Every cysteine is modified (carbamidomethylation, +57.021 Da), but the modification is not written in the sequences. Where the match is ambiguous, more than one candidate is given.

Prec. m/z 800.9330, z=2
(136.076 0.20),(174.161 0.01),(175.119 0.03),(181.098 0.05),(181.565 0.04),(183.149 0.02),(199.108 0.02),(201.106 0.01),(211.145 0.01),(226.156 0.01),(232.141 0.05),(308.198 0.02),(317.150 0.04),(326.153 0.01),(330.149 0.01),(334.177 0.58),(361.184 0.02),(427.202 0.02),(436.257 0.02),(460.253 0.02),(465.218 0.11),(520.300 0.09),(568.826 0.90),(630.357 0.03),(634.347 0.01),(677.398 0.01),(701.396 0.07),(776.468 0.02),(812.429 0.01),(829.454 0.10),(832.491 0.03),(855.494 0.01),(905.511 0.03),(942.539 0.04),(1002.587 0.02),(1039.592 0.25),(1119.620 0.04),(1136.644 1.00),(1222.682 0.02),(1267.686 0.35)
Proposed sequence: YK[Acetyl]MPPIQAK[Acetyl]VEGR
Posterior probability: 90%
Modified residues: acetylation on K2 and acetylation on K9
Mass error: +4.5 ppm
Matched intensity: 93%
Bonds covered: 11 of 12
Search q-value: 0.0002
Taxon: Saccharomyces cerevisiae
Observed mass: 1599.851 Da
Identified fragments: y1 at 175.119 | y2 at 232.141 | y3 at 361.184 | y4 at 460.253 | y5 at 630.357 | y6 at 701.396 | y7 at 829.454 | y8 at 942.539 | y9 at 1039.592 | y9^2+ at 520.300 | y10 at 1136.644 | y10^2+ at 568.826 | y11 at 1267.686 | y11^2+ at 634.347 | b2 at 334.177 | b3 at 465.218 | y7-NH3 at 812.429 | y10-NH3 at 1119.620 | b2-NH3 at 317.150 | int(PI-CO) at 183.149 | int(PI) at 211.145 | int(PPI) at 308.198 | int(MPP) at 326.153 | int(PPIQ) at 436.257 | int(PPIQAK[Acetyl]) at 677.398 | imm Y at 136.076

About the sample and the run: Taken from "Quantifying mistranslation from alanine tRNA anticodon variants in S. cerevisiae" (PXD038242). Material from Saccharomyces cerevisiae was analysed. Recorded for this sample: material: cells; medium: medium lacking leucine and uracil. Proteins were subjected to digestion with trypsin. Fragmentation by HCD; spectra measured on Orbitrap Eclipse.